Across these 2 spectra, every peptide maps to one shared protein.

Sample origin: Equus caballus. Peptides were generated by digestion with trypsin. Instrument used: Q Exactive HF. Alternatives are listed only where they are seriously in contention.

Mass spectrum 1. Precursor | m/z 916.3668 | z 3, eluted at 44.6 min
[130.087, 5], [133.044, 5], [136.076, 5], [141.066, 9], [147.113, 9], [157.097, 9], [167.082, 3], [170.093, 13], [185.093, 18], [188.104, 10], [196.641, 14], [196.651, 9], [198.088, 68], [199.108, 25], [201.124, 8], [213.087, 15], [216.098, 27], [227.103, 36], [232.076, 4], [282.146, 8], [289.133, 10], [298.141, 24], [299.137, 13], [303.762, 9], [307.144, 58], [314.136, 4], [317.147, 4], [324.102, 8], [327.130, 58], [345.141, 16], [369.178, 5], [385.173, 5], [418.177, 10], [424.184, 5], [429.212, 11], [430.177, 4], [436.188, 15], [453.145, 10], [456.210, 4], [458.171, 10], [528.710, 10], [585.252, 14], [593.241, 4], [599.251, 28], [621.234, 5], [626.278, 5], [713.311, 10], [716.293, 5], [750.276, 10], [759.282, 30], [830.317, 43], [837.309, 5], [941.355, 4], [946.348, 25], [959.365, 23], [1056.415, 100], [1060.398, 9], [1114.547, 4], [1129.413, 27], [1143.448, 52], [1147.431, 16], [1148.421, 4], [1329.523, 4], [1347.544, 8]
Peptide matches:
* GGTEPPSSSEMDDNSLSPEAC(cam)YEC(cam)K: 0.99
What each peak is:
  130.087 y1-NH3
  133.044 imm C(cam)
  136.076 imm Y
  147.113 y1
  157.097 internal PS-CO
  167.082 internal PS-H2O
  185.093 internal PS
  188.104 a3
  198.088 b3-H2O
  199.108 internal EP-CO
  201.124 internal SL
  216.098 b3
  227.103 internal EP
  232.076 internal AC(cam)
  282.146 internal PPS
  289.133 y2-H2O
  298.141 internal PEA
  307.144 y2
  314.136 internal SPE
  317.147 a4
  324.102 internal C(cam)Y
  327.130 b4-H2O
  345.141 b4
  369.178 internal PPSS
  385.173 internal GTEP
  418.177 y3-H2O
  424.184 b5-H2O
  436.188 y3
  453.145 internal C(cam)YE
  456.210 internal PPSSS
  458.171 internal PEAC(cam)
  528.710 y8++
  585.252 internal PPSSSE
  599.251 y4
  621.234 internal PEAC(cam)Y
  626.278 b7
  713.311 b8
  750.276 internal PEAC(cam)YE
  759.282 y5
  830.317 y6
  941.355 y7-H2O
  959.365 y7
  1056.415 y8
  1143.448 y9

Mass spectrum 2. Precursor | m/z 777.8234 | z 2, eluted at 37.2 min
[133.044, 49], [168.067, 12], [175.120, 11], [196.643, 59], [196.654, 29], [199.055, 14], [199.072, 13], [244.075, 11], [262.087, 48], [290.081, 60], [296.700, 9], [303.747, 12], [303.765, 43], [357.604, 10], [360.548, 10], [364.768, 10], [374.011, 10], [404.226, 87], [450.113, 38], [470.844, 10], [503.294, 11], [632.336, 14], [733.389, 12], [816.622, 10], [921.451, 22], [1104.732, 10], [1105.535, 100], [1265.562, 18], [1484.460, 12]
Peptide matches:
* C(cam)EC(cam)PSGMTLDATGR: 0.99
What each peak is:
  133.044 a1
  175.120 y1
  262.087 a2
  290.081 b2
  404.226 y4
  450.113 b3
  632.336 y6
  733.389 y7
  921.451 y9
  1105.535 y11
  1265.562 y12

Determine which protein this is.
Fibrillin-1 (FBN1, F7CKI7).